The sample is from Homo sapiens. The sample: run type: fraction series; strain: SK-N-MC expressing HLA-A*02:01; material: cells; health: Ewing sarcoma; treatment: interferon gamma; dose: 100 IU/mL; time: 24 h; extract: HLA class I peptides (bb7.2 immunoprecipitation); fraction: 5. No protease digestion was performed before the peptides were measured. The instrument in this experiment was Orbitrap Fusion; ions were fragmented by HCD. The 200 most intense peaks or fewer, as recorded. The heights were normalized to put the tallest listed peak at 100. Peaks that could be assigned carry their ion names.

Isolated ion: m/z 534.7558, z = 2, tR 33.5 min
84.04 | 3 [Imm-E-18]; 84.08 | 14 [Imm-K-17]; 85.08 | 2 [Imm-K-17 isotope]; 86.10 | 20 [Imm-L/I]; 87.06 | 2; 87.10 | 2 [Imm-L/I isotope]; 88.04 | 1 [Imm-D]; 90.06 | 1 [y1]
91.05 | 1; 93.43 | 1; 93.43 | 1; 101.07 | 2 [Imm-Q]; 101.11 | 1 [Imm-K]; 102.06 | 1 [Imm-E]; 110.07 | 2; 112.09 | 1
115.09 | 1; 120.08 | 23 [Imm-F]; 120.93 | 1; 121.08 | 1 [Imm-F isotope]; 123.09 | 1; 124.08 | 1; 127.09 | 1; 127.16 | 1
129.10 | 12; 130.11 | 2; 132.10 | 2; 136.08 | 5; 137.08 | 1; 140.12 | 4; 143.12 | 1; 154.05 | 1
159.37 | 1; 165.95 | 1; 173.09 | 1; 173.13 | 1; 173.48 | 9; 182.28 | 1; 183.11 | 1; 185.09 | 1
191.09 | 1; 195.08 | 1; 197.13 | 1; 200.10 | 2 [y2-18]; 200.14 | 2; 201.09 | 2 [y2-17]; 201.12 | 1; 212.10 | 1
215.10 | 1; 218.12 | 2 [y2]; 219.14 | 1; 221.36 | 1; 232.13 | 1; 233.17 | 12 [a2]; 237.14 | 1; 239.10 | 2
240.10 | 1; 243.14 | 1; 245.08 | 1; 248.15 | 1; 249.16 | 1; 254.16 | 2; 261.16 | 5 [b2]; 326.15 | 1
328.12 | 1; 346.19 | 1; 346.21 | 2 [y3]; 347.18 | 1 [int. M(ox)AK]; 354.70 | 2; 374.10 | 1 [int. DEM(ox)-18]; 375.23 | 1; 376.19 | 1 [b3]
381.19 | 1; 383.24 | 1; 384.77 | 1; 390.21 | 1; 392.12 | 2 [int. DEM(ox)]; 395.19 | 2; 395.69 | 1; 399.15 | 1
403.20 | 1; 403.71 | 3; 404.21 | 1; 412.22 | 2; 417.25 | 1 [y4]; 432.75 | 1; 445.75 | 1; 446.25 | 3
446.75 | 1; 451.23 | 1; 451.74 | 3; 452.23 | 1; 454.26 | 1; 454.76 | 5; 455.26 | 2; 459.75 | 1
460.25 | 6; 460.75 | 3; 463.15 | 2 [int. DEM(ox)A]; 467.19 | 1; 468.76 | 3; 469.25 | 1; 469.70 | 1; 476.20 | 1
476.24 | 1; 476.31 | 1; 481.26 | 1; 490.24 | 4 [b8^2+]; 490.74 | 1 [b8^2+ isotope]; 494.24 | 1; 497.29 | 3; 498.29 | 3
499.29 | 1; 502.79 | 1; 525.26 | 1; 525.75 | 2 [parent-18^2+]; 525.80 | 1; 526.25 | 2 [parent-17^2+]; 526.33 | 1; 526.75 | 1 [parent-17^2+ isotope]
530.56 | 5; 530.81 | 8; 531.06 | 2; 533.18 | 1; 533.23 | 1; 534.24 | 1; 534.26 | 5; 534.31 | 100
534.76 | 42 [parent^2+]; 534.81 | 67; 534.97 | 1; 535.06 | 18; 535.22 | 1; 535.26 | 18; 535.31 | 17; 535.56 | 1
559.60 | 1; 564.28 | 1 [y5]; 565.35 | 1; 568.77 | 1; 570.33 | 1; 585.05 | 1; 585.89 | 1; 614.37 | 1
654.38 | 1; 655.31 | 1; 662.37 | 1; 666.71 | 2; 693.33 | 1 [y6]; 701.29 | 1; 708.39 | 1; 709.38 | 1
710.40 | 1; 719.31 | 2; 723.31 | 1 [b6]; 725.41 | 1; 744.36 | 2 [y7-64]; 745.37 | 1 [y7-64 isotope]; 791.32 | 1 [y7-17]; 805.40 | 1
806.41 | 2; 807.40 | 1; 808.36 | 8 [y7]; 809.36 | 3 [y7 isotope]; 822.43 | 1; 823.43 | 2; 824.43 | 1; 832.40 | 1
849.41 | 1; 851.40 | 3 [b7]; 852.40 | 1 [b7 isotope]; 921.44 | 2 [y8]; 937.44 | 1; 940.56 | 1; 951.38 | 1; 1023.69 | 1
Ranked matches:
1. FLDEM(ox)AKQA: 99%
Modified residues: oxidation on M5
Elemental formula: C46H73N11O16S
Monoisotopic mass: 1067.4957 Da
Precursor mass error: +1.2 ppm
Intensity explained: 30%
Bonds covered: 8 of 8
Organism: Homo sapiens
Stretches of unproven order: none
Probably co-isolated: RPKDPNNLL, 2+, precursor 533.80. Ions: y1 132.10, b2 254.16, b4 497.29, y5 570.33, b6 708.39, b7 822.43